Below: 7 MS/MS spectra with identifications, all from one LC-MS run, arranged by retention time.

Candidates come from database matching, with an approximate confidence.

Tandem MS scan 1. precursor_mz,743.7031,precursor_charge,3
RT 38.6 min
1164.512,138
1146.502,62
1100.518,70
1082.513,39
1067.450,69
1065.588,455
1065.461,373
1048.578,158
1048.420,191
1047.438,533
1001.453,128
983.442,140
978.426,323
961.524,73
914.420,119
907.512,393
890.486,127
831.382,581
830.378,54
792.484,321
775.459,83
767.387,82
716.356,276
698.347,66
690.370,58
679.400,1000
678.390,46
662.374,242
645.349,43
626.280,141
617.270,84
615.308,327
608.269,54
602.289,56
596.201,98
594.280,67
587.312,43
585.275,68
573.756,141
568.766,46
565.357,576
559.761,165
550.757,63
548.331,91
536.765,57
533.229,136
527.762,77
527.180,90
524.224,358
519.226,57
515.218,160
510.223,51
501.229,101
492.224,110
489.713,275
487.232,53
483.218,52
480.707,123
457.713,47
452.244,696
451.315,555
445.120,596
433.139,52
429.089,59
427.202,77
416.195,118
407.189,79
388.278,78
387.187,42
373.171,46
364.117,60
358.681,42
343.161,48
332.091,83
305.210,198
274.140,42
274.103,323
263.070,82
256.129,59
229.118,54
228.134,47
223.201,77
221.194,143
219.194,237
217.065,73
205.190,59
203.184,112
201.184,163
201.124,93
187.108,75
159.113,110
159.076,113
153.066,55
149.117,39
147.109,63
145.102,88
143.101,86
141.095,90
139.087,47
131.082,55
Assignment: (+304.21)-M(+15.99)YTDM(+15.99)SVSADLNNK(+304.21) [very strong]
Annotated peaks:
- 131.08: int(SA-CO)
- 159.08: int(SA)
- 159.11: int(SV-CO)
- 187.11: int(SV)
- 201.12: int(DL-CO)
- 228.13: int(LN)
- 229.12: int(DL)
- 256.13: int(SVS-H2O)
- 263.07: int(DM(+15.99))
- 274.10: int(SAD)
- 274.14: int(SVS)
- 305.21: cleaved tag
- 343.16: int(DLN)
- 364.12: int(TDM(+15.99))
- 373.17: int(VSAD)
- 387.19: int(SADL)
- 451.32: y1
- 452.24: b1
- 527.18: int(YTDM(+15.99))
- 548.33: y2-NH3
- 565.36: y2
- 587.31: a2
- 615.31: b2
- 662.37: y3-NH3
- 679.40: y3
- 698.35: b3-H2O
- 716.36: b3
- 767.39: b4-CH4SO
- 775.46: y4-NH3
- 792.48: y4
- 831.38: b4
- 890.49: y5-NH3
- 907.51: y5
- 914.42: b5-CH4SO
- 961.52: y6-NH3
- 978.43: b5
- 1001.45: b6-CH4SO
- 1047.44: b6-H2O
- 1065.46: b6
- 1065.59: y7
- 1100.52: b7-CH4SO
- 1146.50: b7-H2O
- 1164.51: b7

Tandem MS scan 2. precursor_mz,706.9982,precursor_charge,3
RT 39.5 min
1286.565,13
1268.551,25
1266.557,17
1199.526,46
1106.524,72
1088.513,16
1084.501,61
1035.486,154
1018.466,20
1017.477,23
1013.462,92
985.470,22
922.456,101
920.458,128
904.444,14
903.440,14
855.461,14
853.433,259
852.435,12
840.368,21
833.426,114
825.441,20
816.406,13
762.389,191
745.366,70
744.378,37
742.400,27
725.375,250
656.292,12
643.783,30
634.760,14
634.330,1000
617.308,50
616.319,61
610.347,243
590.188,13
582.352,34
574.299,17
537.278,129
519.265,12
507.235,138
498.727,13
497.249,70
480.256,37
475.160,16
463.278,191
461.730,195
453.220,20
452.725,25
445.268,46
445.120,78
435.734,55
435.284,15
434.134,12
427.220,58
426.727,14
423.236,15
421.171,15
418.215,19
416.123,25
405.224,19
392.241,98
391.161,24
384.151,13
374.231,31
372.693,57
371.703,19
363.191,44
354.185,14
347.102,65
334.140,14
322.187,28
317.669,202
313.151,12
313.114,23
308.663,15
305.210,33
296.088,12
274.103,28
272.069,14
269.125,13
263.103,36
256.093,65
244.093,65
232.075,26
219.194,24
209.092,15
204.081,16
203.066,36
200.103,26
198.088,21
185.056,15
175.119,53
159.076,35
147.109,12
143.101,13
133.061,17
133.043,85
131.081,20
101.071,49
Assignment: (+304.21)-SAFDQC(+57.02)ADSAQPGGTFR [very strong]
Annotated peaks:
- 101.07: Q immonium
- 131.08: int(SA-CO)
- 133.04: C(cam) immonium
- 159.08: int(SA)
- 175.12: y1
- 185.06: int(DS-H2O)
- 200.10: int(AQ)
- 203.07: int(DS)
- 204.08: int(C(+57.02)A-CO)
- 232.08: int(C(+57.02)A)
- 244.09: int(DQ)
- 256.09: int(ADS-H2O)
- 263.10: int(FD)
- 274.10: int(ADS)
- 305.21: cleaved tag
- 308.66: y6-H2O^2+
- 313.15: int(PGGT)
- 317.67: y6^2+
- 322.19: y2
- 334.14: int(AFD)
- 347.10: int(C(+57.02)AD)
- 372.69: y7-H2O^2+
- 391.16: int(FDQ)
- 392.24: b1
- 405.22: y3-H2O
- 423.24: y3
- 434.13: int(C(+57.02)ADS)
- 435.28: a2
- 445.27: b2-H2O
- 463.28: b2
- 475.16: int(DQC(+57.02)A)
- 480.26: y4
- 519.27: y5-H2O
- 537.28: y5
- 582.35: a3
- 610.35: b3
- 616.32: y6-H2O
- 617.31: y6-NH3
- 634.33: y6
- 725.38: b4
- 744.38: y7-H2O
- 745.37: y7-NH3
- 762.39: y7
- 816.41: y8-NH3
- 825.44: a5
- 833.43: y8
- 853.43: b5
- 903.44: y9-NH3
- 904.44: y9-NH3 isotope
- 920.46: y9
- 985.47: a6
- 1013.46: b6
- 1017.48: y10-H2O
- 1018.47: y10-NH3
- 1035.49: y10
- 1084.50: b7
- 1088.51: y11-H2O
- 1106.52: y11
- 1199.53: b8
- 1266.56: y12
- 1268.55: b9-H2O
- 1286.57: b9

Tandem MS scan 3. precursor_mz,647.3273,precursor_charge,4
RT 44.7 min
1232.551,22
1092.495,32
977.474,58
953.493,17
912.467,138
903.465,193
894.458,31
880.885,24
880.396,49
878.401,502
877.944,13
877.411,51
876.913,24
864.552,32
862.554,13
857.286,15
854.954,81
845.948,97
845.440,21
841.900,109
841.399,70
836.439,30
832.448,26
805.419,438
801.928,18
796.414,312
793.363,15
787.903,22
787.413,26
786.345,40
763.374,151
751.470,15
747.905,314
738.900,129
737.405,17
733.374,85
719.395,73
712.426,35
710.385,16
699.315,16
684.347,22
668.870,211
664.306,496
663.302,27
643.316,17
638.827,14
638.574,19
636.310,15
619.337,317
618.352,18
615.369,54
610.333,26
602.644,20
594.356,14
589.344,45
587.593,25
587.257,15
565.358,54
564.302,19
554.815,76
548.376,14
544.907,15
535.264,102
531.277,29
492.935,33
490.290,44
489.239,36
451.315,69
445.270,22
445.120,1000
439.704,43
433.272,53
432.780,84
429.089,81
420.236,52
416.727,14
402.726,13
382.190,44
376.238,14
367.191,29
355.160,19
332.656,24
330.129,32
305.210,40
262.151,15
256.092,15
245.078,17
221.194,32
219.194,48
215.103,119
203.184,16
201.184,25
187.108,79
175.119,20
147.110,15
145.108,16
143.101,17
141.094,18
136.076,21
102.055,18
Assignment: (+304.21)-DDEVDVDGTVEEDLGK(+304.21)SR [very strong]
Annotated peaks:
- 102.06: E immonium
- 175.12: y1
- 187.11: int(VD-CO)
- 215.10: int(VD)
- 245.08: int(DE)
- 262.15: y2
- 305.21: cleaved tag
- 330.13: int(DVD)
- 376.24: y4^2+
- 420.24: b1
- 432.78: y5^2+
- 490.29: y6^2+
- 535.26: b2
- 554.82: y7^2+
- 610.33: y8-H2O^2+
- 619.34: y8^2+
- 636.31: a3
- 664.31: b3
- 668.87: y9^2+
- 710.39: y10-H2O^2+
- 719.40: y10^2+
- 738.90: y11-H2O^2+
- 747.91: y11^2+
- 751.47: y4
- 763.37: b4
- 796.41: y12-H2O^2+
- 805.42: y12^2+
- 845.95: y13-H2O^2+
- 854.95: y13^2+
- 864.55: y5
- 878.40: b5
- 903.47: y14-H2O^2+
- 912.47: y14^2+
- 953.49: y15-NH3^2+
- 977.47: b6
- 1092.50: b7
- 1232.55: b9-H2O

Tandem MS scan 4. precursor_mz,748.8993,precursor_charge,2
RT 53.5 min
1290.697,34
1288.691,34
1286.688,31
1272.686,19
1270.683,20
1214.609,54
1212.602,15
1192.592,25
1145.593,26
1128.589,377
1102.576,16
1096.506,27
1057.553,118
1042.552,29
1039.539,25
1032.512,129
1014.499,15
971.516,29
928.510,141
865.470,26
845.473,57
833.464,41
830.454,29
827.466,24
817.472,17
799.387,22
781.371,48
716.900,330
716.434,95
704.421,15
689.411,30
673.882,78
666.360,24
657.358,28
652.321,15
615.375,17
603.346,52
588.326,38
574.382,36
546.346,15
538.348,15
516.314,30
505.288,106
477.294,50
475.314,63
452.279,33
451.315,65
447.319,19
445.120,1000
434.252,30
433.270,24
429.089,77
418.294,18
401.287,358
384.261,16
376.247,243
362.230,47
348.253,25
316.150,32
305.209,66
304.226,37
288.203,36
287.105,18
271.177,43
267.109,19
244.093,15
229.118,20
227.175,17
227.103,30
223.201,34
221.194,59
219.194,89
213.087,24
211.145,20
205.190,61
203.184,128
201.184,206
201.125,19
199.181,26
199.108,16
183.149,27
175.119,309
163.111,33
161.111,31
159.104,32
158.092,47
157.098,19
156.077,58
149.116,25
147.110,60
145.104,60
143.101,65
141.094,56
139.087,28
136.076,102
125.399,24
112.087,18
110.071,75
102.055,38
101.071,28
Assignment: (+304.21)-AEM(+15.99)ELSDLIR [very strong]
Annotated peaks:
- 102.06: E immonium
- 112.09: R-NH3 immonium
- 158.09: y1-NH3
- 175.12: y1
- 271.18: y2-NH3
- 288.20: y2
- 305.21: cleaved tag
- 316.15: int(LSD)
- 348.25: a1
- 376.25: b1
- 384.26: y3-NH3
- 401.29: y3
- 477.29: a2
- 505.29: b2
- 516.31: y4
- 588.33: b3-CH4SO
- 603.35: y5
- 716.43: y6
- 716.90: p-CH4SO^2+
- 781.37: b4
- 827.47: y7-H2O
- 830.45: b5-CH4SO
- 845.47: y7
- 928.51: y8-CH4SO
- 1032.51: b7-CH4SO
- 1057.55: y9-CH4SO
- 1096.51: b7
- 1145.59: b8-CH4SO

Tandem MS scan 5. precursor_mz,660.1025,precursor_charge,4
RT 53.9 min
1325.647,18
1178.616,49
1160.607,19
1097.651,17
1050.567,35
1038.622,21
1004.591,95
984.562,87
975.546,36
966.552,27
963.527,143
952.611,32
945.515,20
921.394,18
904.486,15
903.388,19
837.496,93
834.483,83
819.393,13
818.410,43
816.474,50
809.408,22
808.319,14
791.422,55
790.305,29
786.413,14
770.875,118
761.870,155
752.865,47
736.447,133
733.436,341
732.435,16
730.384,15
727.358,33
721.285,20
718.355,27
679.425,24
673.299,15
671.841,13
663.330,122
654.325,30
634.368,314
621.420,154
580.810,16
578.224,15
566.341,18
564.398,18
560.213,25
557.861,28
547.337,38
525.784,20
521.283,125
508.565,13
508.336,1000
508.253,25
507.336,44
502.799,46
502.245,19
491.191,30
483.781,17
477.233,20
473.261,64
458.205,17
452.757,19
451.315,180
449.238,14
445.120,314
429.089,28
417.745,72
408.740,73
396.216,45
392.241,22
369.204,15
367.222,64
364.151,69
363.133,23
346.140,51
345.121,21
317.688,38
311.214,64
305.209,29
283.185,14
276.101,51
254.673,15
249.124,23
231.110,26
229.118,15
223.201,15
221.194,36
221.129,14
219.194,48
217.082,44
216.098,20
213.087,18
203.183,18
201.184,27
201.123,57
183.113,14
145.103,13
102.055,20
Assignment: (+304.21)-SELVTESQM(+15.99)QSIFTDIGK(+304.21) [very strong]
Annotated peaks:
- 102.06: E immonium
- 183.11: int(VT-H2O)
- 201.12: int(VT)
- 216.10: int(SQ)
- 217.08: int(ES)
- 221.13: int(FT-CO)
- 229.12: int(DI)
- 231.11: int(FT-H2O)
- 249.12: int(FT)
- 254.67: y2^2+
- 276.10: int(QM(+15.99))
- 305.21: cleaved tag
- 311.21: y3^2+
- 345.12: int(SQM(+15.99)-H2O)
- 346.14: int(FTD-H2O)
- 363.13: int(SQM(+15.99))
- 364.15: int(FTD)
- 392.24: b1
- 449.24: int(SIFT)
- 451.32: y1
- 477.23: int(IFTD)
- 483.78: y6-H2O^2+
- 491.19: int(SQM(+15.99)Q)
- 508.34: y2
- 521.28: b2
- 621.42: y3
- 634.37: b3
- 730.38: y10^2+
- 733.44: b4
- 736.45: y4
- 816.47: b5-H2O
- 834.48: b5
- 837.50: y5
- 945.52: b6-H2O
- 963.53: b6
- 966.55: y6-H2O
- 984.56: y6
- 1050.57: b7
- 1097.65: y7
- 1160.61: b8-H2O
- 1178.62: b8
- 1325.65: b9

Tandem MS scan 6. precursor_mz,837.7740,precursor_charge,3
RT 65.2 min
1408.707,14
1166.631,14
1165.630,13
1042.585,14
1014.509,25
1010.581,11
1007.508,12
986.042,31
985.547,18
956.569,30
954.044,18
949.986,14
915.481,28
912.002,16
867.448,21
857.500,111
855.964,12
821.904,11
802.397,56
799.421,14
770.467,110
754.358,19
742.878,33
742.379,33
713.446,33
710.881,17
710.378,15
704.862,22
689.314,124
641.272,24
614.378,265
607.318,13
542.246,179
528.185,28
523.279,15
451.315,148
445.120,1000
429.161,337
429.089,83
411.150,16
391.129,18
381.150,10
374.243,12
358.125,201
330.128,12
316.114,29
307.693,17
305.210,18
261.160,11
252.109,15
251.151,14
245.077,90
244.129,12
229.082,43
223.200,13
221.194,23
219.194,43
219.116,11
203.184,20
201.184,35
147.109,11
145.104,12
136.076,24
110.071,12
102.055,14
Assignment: (+42.01)-ADEALFLLLHNEM(+15.99)VSGVYK(+304.21) [very strong]
Annotated peaks:
- 102.06: E immonium
- 110.07: H immonium
- 136.08: Y immonium
- 229.08: b2
- 244.13: int(VSG)
- 245.08: int(DE)
- 251.15: int(LH)
- 252.11: int(HN)
- 261.16: int(LF)
- 305.21: cleaved tag
- 307.69: y2^2+
- 316.11: int(DEA)
- 330.13: a3
- 358.13: b3
- 374.24: int(LFL)
- 381.15: int(HNE)
- 391.13: int(NEM(+15.99))
- 411.15: b4-H2O
- 429.16: b4
- 451.32: y1
- 528.19: int(HNEM(+15.99))
- 542.25: b5
- 614.38: y2
- 689.31: b6
- 704.86: b12^2+
- 710.38: y10-CH4SO^2+
- 710.88: y10-CH4SO^2+ isotope
- 713.45: y3
- 742.38: y10^2+
- 742.88: y10^2+ isotope
- 770.47: y4
- 802.40: b7
- 857.50: y5
- 912.00: y13^2+
- 915.48: b8
- 956.57: y6
- 985.55: y14^2+
- 986.04: y14^2+ isotope
- 1165.63: b10
- 1166.63: b10 isotope
- 1408.71: b12

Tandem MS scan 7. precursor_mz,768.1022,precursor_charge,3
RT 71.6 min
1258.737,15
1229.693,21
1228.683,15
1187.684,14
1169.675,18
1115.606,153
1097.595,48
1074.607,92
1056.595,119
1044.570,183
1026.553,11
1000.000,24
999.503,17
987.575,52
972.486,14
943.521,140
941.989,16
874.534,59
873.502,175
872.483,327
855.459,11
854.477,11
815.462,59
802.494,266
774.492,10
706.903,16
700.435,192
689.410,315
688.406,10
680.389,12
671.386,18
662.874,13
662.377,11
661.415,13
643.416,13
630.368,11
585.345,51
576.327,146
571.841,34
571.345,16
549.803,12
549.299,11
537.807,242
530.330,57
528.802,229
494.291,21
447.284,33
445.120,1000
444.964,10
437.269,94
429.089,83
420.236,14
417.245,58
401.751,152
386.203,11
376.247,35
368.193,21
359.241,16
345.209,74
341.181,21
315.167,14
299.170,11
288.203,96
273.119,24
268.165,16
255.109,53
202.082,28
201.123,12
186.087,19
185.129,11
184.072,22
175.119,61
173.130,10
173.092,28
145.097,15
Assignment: (+304.21)-AAELIANSLATAGDGLIELR [very strong]
Annotated peaks:
- 145.10: int(AT-CO)
- 173.09: int(AT)
- 173.13: int(SL-CO)
- 175.12: y1
- 184.07: int(NS-H2O)
- 185.13: int(IA)
- 186.09: int(AN)
- 201.12: int(SL)
- 202.08: int(NS)
- 255.11: int(ANS-H2O)
- 273.12: int(ANS)
- 288.20: y2
- 299.17: int(IAN)
- 315.17: int(NSL)
- 376.25: b1
- 386.20: int(IANS)
- 417.25: y3
- 447.28: b2
- 530.33: y4
- 549.30: y11-H2O^2+
- 549.80: y11-H2O^2+ isotope
- 576.33: b3
- 643.42: y5
- 661.42: a4
- 689.41: b4
- 700.44: y6
- 774.49: a5
- 802.49: b5
- 815.46: y7
- 854.48: y8-H2O
- 855.46: y8-NH3
- 872.48: y8
- 943.52: y9
- 987.58: b7
- 1026.55: y10-H2O
- 1044.57: y10
- 1056.60: b8-H2O
- 1074.61: b8
- 1097.60: y11-H2O
- 1115.61: y11
- 1169.68: b9-H2O
- 1187.68: b9
- 1228.68: y12
- 1229.69: y12 isotope
- 1258.74: b10

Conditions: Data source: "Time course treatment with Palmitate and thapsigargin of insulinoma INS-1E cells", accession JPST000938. Organism(s): Rattus rattus. Sample conditions: material: INS-1E insulinoma cells; strain: INS-1E. Digestion enzyme: trypsin. Instrument: LTQ Orbitrap Velos, HCD.